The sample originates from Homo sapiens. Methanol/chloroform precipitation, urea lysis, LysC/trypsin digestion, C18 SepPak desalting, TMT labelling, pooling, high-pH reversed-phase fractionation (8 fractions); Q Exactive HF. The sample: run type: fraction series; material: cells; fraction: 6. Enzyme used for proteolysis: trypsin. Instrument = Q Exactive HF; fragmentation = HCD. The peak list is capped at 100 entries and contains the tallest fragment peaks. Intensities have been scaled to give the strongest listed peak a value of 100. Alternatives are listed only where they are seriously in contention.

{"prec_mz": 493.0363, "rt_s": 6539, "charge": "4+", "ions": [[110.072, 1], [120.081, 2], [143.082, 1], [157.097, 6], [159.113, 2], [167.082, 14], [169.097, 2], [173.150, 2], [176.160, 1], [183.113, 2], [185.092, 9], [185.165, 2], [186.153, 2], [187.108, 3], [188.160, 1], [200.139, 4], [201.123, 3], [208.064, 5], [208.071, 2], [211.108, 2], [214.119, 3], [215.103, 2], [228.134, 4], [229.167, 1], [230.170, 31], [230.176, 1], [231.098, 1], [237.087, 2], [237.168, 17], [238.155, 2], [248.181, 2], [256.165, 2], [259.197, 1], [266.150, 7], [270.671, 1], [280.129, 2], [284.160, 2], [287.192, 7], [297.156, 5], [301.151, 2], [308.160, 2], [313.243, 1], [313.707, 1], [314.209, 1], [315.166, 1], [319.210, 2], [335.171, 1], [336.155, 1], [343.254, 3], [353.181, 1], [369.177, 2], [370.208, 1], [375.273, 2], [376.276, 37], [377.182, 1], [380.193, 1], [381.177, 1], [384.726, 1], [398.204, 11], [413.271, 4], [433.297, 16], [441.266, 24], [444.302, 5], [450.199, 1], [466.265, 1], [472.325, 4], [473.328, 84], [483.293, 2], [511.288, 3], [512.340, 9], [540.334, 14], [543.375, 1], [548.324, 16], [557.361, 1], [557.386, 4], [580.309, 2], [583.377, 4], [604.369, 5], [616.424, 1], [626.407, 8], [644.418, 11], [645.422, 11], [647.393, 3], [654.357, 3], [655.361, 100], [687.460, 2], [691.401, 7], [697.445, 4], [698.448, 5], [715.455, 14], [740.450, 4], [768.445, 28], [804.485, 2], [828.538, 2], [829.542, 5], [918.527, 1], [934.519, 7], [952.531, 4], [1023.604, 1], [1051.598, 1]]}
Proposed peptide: [TMT6plex]-GPGVDLPSVNLSMPK[TMT6plex]
Posterior probability: 0.99
PTMs: a TMT 6/10/11-plex tag on the N-terminus and a TMT 6/10/11-plex tag on K15; Backbone bonds with an ion: 12 of 14; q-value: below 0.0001; Protein: Neuroblast differentiation-associated protein AHNAK (AHNAK, Q09666); Order taken from the database: P2-G3, P7-S8
Explained peaks:
376.276,y1
473.328,y2
237.168,y2²⁺
604.369,y3
691.401,y4
804.485,y5
918.527,y6
287.192,b1
441.266,b3
540.334,b4
655.361,b5
768.445,b6
952.531,b8
1051.598,b9
934.519,b8-H2O
259.197,a1
413.271,a3
512.340,a4
740.450,a6
1023.604,a9
157.097,int(GV)
159.113,int(SV-CO)
167.082,int(PS-H2O)
169.097,int(SV-H2O)
183.113,int(LS-H2O)
185.092,int(PS)
187.108,int(SV)
200.139,int(NL-CO)
201.123,int(LS)
214.119,int(VN)
215.103,int(VD)
228.134,int(NL)
266.150,int(PSV-H2O)
284.160,int(PSV)
297.156,int(NLS-H2O)
301.151,int(SVN)
315.166,int(NLS)
369.177,int(PGVD)
398.204,int(PSVN)
511.288,int(PSVNL)
230.170,cleaved tag
Probably co-isolated: [TMT6plex]-LTLSALVDGK[TMT6plex] (3+, m/z 492.31): y2 433.297, b2 444.302, y3 548.324, b3 557.386, b4 644.418, y4 647.393, b5 715.455, b6 828.538